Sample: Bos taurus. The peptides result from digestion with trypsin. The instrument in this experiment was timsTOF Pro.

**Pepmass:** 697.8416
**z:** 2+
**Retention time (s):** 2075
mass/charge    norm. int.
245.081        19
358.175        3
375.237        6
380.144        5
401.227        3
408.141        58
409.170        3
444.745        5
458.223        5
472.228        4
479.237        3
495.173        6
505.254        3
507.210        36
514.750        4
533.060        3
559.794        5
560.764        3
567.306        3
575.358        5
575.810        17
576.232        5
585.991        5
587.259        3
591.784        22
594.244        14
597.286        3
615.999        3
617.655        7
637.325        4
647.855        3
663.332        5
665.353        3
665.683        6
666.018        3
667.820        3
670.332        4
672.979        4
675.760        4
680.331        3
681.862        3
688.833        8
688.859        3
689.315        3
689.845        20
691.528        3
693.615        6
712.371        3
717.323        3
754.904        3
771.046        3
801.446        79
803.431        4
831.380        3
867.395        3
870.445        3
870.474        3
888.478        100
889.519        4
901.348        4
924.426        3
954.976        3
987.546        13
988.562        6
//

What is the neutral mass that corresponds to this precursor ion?
A neutral mass of 1393.669 Da follows from (m/z − 1.00728) × 2.

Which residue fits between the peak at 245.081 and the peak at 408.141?
Gap: 163.060 | Match: tyrosine (Y) | Residue mass: 163.063

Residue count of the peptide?
Residue count: 12.

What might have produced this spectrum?
1. DQ(+0.98)YVSPETVTVR (confidence 0.98)

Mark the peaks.
y8 at 888.478, y7 at 801.446, b3 at 408.141, b4 at 507.210, b2 at 245.081, y10^2+ at 575.810, b5 at 594.244, y9 at 987.546, precursor-18^2+ at 688.833, y3 at 375.237, b5-18 at 576.232, a3 at 380.144, y8^2+ at 444.745, y5 at 575.358, y8-18 at 870.474, y10-17^2+ at 567.306, y7^2+ at 401.227